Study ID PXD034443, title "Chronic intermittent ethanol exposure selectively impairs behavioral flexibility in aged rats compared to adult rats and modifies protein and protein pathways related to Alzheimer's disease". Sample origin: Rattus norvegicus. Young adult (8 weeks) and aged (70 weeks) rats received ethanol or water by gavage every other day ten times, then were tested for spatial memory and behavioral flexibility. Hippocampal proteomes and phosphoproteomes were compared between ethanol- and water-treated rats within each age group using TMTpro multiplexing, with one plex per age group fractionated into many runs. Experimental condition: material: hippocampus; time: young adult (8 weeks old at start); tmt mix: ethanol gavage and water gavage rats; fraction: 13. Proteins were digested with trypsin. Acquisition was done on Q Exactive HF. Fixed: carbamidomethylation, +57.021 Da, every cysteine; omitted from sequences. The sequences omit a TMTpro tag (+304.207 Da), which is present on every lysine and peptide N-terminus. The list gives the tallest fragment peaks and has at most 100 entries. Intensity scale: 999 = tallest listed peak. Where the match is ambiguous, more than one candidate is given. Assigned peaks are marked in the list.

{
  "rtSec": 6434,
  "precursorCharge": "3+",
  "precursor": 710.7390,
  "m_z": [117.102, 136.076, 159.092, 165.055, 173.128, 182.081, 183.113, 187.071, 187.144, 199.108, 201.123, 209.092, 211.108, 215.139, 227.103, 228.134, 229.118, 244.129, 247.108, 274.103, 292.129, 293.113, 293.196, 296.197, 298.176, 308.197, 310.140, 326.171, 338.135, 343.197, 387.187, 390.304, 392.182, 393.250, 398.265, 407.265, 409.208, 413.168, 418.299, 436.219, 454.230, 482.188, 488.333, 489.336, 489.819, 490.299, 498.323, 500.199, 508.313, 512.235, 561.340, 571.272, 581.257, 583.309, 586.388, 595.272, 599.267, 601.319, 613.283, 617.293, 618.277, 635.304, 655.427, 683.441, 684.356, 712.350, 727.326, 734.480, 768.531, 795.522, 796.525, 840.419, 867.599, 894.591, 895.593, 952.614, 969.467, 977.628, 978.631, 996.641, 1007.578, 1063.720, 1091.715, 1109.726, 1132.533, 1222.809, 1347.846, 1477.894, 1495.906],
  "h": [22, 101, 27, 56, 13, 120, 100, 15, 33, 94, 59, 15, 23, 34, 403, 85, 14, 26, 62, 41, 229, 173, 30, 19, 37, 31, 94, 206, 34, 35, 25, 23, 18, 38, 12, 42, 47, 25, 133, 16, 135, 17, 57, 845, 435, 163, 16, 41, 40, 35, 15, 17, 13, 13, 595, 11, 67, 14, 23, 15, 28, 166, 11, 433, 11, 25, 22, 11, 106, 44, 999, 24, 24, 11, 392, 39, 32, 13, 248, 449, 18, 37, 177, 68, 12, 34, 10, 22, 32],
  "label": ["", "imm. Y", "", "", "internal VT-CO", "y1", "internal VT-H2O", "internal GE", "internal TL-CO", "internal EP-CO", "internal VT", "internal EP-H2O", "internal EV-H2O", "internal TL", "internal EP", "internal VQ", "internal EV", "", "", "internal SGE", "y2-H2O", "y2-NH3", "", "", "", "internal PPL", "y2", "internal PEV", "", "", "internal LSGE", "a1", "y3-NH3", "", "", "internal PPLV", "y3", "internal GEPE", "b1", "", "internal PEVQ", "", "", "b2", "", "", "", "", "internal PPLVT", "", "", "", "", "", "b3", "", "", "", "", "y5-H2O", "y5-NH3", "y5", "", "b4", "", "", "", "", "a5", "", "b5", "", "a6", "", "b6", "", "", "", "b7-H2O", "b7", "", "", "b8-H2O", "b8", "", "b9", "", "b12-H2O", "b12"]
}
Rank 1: LAPPLVTLLSGEPEVQY
Estimated probability: 0.99
Mods: only the fixed ones; Chemical formula: C93[13C]7H161N19[15N]2O29; Calculated mass: 2129.1945 Da; Backbone bonds with an ion: 13 of 16; Observed mass: 2129.195 Da; Specificity: one end was not made by the enzyme; Stretches of unproven order: S10-E12, P13-E14